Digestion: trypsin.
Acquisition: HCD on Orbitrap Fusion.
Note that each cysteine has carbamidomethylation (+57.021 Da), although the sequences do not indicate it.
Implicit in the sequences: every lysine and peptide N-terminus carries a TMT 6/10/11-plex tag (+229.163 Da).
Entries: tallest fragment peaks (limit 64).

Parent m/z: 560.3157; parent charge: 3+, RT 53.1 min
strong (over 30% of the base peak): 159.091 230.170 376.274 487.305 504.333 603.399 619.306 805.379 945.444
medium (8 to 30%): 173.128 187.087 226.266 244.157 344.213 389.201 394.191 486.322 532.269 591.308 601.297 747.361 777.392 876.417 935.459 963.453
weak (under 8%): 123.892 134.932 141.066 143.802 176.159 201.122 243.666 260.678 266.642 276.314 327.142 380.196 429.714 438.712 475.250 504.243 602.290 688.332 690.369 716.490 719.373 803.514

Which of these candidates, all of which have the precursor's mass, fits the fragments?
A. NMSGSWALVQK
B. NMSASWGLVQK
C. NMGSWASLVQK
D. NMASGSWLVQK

(C)

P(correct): 99%
Peak annotations: 159.091 immonium W, 173.128 internal-SL-28, 201.122 internal-SL, 230.170 cleaved tag, 244.157 y2-17^2, 344.213 b1, 376.274 y1, 475.250 b2, 486.322 y2-18, 487.305 y2-17, 504.333 y2, 532.269 b3, 591.308 a4, 601.297 b4-18, 602.290 b4-17, 603.399 y3, 619.306 b4, 716.490 y4, 777.392 a5, 803.514 y5, 805.379 b5, 876.417 b6, 935.459 a7, 945.444 b7-18, 963.453 b7